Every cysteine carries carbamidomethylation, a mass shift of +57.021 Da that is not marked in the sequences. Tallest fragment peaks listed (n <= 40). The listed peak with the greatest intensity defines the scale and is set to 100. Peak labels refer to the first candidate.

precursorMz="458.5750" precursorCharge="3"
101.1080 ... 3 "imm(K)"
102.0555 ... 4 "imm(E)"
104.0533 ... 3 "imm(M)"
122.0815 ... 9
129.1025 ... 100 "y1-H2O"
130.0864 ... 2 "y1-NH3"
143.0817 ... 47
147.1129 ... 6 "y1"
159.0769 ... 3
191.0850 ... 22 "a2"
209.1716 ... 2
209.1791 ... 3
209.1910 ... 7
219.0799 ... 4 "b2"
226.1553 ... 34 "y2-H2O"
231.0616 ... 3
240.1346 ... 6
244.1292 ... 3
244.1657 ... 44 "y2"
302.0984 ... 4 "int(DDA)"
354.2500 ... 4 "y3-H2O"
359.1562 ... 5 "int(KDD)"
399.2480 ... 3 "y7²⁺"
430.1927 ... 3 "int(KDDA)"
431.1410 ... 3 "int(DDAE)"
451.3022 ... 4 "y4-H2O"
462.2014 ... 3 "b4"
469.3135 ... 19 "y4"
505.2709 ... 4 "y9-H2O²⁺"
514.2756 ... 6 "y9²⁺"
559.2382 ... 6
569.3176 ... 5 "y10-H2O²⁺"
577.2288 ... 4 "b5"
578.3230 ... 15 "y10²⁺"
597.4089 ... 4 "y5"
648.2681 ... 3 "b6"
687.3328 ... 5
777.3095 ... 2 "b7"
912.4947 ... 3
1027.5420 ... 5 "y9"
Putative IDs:
1. SMKDDAEKPKPK, probability 99%
Theoretical neutral mass: 1372.7021 Da
Mass error: +0.8 ppm
Matched intensity: 77%
Backbone bonds with an ion: 9 of 11
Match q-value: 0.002

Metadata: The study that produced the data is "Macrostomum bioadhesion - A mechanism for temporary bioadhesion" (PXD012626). Sample organism: Macrostomum lignano. Sample conditions: strain: DV1. Cleaved with trypsin. Mass spectrometer Q Exactive, fragmentation HCD.